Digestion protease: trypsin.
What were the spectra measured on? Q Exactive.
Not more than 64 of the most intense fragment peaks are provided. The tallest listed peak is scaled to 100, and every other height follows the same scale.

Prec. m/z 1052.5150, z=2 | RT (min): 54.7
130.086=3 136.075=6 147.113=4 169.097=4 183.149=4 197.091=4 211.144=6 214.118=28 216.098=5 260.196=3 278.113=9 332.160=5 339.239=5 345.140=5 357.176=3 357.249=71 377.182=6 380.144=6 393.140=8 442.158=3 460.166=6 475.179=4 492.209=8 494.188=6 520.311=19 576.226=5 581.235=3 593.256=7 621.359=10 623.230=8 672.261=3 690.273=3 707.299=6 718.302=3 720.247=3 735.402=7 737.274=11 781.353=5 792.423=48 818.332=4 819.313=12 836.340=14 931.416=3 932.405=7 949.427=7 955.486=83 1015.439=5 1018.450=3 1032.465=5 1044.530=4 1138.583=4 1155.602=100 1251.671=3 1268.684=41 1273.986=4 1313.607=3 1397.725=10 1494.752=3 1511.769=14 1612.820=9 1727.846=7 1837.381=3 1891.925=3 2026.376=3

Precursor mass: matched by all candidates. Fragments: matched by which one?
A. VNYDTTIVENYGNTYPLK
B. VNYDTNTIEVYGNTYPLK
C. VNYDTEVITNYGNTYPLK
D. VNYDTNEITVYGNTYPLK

D; VNYDTNEITVYGNTYPLK.

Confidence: 0.99
Peaks accounted for: 147.113 (y1), 260.196 (y2), 357.249 (y3), 520.311 (y4), 621.359 (y5), 735.402 (y6), 792.423 (y7), 955.486 (y8), 1155.602 (y10), 1268.684 (y11), 1397.725 (y12), 1511.769 (y13), 1612.820 (y14), 1727.846 (y15), 214.118 (b2), 377.182 (b3), 492.209 (b4), 593.256 (b5), 707.299 (b6), 836.340 (b7), 949.427 (b8), 130.086 (y1-17), 339.239 (y3-18), 1138.583 (y10-17), 1251.671 (y11-17), 1494.752 (y13-17), 197.091 (b2-17), 475.179 (b4-17), 576.226 (b5-17), 690.273 (b6-17), 818.332 (b7-18), 819.313 (b7-17), 931.416 (b8-18), 932.405 (b8-17), 1032.465 (b9-18), 183.149 (int. PL-28), 211.144 (int. PL), 216.098 (int. TN), 278.113 (int. NY), 345.140 (int. TNE), 357.176 (int. NEI), 380.144 (int. YDT), 393.140 (int. NYD), 460.166 (int. DTNE), 494.188 (int. NYDT), 136.075 (immonium Y)